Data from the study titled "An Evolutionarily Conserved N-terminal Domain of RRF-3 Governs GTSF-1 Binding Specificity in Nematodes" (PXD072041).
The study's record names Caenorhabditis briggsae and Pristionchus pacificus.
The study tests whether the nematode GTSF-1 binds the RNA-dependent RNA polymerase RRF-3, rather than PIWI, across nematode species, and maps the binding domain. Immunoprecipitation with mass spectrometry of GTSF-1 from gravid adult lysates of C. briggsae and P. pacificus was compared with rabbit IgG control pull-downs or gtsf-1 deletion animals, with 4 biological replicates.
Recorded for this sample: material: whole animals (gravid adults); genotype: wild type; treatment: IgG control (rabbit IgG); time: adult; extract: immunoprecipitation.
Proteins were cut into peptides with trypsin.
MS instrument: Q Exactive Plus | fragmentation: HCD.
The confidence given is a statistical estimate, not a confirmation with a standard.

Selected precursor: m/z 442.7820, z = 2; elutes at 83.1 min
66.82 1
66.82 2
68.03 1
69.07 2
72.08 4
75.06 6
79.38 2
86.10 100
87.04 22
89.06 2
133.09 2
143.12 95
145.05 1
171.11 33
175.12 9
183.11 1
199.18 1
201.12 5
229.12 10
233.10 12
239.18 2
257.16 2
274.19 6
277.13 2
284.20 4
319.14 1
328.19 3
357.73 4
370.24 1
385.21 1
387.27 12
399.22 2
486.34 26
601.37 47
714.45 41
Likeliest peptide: GILDVLVR
ID confidence: 0.50
Other possibilities: GIIDVLVR, 0.50
I/L variants: identical fragment masses.
Precursor neutral mass: 883.549 Da
What each peak is, taking the likeliest candidate: 72.08: V immonium, 86.10: L/I immonium, 143.12: a2, 171.11: b2, 175.12: y1, 201.12: internal LD-CO, 229.12: internal LD, 257.16: y2-NH3, 274.19: y2, 284.20: b3, 328.19: internal LDV, 357.73: y6^2+, 370.24: y3-NH3, 387.27: y3, 399.22: b4, 486.34: y4, 601.37: y5, 714.45: y6